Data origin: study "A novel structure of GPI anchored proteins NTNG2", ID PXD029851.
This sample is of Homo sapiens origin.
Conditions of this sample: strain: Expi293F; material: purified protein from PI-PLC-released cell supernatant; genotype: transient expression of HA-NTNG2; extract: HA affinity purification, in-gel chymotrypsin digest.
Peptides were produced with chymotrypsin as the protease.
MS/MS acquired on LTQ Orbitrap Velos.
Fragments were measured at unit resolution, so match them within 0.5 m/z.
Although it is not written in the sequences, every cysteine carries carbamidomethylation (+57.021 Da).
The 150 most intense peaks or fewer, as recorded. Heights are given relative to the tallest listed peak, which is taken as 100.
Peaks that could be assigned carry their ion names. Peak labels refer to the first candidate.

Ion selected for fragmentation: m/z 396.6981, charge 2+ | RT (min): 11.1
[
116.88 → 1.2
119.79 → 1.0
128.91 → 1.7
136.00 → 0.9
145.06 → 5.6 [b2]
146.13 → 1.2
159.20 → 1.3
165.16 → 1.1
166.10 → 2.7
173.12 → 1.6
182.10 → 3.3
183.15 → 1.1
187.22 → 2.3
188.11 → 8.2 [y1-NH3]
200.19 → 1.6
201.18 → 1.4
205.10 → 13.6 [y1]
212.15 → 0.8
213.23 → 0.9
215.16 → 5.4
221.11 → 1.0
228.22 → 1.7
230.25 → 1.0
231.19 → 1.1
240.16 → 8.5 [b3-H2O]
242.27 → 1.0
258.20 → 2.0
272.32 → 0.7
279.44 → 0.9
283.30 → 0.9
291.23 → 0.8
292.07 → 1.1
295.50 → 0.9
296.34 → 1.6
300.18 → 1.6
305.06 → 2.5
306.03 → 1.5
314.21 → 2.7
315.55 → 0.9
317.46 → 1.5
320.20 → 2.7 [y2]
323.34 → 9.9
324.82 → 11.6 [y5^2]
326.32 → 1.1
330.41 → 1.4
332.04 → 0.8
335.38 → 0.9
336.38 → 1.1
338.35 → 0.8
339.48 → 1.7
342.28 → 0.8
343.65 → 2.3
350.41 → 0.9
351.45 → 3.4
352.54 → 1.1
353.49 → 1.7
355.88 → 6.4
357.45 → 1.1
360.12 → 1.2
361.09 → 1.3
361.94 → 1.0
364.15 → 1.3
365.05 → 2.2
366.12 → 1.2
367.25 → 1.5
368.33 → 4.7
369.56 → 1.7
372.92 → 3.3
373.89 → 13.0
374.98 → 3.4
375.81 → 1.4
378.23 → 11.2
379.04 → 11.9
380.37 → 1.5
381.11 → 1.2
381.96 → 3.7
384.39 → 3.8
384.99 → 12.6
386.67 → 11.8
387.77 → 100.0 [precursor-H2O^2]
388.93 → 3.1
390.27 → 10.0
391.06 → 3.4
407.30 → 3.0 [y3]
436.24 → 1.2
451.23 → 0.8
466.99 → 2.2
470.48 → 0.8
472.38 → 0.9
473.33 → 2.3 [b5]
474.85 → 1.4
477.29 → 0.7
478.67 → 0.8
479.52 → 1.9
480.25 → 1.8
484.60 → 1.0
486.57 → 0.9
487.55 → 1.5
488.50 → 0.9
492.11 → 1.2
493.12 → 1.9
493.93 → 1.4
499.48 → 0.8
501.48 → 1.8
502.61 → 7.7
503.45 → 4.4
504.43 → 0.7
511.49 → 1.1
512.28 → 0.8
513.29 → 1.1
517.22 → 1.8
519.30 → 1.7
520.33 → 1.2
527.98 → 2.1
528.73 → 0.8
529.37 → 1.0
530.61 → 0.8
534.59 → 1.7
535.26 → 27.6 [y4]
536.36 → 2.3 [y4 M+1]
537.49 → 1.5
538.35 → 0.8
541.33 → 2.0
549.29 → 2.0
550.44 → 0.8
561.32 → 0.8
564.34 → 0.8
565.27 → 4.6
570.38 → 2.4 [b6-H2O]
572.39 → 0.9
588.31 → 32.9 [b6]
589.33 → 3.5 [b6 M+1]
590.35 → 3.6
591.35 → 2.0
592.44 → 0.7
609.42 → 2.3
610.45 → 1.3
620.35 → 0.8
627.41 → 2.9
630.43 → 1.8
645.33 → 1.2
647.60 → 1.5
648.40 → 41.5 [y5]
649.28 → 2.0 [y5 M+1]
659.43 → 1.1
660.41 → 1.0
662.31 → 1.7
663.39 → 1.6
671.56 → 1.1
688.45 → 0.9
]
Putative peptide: GSIKSDW
Confidence: 0.99
Alternatives: none
Modified residues: none | Molecular formula: C35H53N9O12 | Backbone bonds with an ion: 5 of 6 | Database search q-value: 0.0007 | Source protein: 72 kDa type IV collagenase (MMP2, P08253) | Location: 651-657 | Residues the ladder does not order: G1-S2